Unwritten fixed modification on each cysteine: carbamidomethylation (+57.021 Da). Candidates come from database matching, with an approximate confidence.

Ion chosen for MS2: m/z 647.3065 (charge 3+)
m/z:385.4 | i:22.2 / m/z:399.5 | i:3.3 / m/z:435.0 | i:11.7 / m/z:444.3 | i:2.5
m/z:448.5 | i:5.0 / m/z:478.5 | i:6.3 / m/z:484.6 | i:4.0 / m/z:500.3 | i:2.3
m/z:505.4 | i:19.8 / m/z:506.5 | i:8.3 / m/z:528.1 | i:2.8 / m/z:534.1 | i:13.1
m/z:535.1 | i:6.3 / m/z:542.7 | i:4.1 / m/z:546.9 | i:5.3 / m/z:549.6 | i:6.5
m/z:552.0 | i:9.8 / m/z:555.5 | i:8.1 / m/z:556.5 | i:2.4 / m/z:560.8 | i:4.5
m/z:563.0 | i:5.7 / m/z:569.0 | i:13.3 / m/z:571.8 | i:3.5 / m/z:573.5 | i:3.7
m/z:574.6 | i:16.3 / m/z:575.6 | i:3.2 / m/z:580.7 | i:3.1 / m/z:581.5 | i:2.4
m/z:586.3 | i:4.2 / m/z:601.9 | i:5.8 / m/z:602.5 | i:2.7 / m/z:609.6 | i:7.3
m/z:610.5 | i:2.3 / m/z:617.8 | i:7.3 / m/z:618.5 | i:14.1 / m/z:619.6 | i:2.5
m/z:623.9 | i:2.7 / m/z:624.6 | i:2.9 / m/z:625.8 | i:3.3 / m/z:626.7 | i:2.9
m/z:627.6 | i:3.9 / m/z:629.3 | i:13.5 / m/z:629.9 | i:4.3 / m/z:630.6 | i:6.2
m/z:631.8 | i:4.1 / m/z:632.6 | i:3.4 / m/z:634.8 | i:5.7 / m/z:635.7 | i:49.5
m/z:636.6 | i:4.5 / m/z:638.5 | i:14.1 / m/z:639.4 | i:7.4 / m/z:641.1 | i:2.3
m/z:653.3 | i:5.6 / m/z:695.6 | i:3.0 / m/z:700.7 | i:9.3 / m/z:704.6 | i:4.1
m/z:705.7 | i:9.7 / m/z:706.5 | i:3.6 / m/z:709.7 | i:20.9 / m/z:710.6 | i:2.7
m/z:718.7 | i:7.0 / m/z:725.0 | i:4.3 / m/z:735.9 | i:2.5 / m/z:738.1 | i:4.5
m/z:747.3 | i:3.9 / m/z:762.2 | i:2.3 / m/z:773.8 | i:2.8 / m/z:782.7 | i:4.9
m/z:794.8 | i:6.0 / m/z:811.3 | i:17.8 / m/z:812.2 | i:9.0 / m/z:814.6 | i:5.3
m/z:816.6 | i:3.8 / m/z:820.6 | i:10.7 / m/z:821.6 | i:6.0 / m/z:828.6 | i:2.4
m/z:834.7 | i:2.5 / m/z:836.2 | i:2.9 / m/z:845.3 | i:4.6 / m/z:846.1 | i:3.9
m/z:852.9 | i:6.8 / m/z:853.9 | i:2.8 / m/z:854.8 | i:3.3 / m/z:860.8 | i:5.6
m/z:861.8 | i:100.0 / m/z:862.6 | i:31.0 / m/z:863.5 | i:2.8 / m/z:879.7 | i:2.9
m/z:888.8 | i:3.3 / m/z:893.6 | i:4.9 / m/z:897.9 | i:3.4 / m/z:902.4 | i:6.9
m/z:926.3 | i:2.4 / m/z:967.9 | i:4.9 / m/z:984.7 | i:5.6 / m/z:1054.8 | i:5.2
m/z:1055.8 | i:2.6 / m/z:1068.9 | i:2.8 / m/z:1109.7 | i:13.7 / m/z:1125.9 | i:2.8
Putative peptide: AFTGDDHAASFDSLGLTSK
ID confidence: 99%
Next best: none
Mods: none
Calculated mass: 1938.8959 Da
Share of listed intensity explained: 31%
Backbone bonds with an ion: 5 of 18
Protein: UBX domain-containing protein (SELMODRAFT_268911, D8SN42)
Residues: 328-346
Organism: Selaginella moellendorffii
Order not fixed by the main ion series: A1-F2, G4-F11, S13-L14, G15-K19
Fragment annotation: 435.0 (b9-H2O++), 505.4 (y5+), 506.5 (y5+ 13C), 552.0 (b11-H2O++), 618.5 (y6+ or b12++), 705.7 (y7+), 706.5 (y7+ 13C), 709.7 (b14-H2O++), 811.3 (y16++), 820.6 (y8+), 821.6 (y8+ 13C), 861.8 (y17++)

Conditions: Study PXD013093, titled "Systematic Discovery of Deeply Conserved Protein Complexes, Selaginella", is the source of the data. Source organism: Selaginella moellendorffii. Recorded for this sample: run type: fraction series; material: green tissue; extract: native protein extract, size exclusion chromatography; fraction: SEC fraction 30. Protein cleavage by trypsin. The instrument was Orbitrap Fusion Lumos. Fragment masses are of low resolution, good to about 0.5 m/z.